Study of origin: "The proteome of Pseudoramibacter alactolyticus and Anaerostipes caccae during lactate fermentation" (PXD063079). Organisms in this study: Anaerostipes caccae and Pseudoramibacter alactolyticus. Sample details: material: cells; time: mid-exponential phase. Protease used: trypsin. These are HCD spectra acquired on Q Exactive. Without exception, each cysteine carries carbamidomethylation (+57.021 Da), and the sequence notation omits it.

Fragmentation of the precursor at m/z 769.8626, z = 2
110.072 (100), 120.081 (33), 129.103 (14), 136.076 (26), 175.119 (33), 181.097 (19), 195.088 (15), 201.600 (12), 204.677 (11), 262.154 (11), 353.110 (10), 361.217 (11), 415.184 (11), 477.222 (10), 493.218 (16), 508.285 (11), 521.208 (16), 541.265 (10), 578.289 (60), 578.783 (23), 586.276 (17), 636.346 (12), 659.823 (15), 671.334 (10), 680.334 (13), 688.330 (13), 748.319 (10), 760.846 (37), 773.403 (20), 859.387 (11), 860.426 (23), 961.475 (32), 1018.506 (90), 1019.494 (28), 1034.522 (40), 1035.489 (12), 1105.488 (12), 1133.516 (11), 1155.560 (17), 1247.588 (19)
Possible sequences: unidentified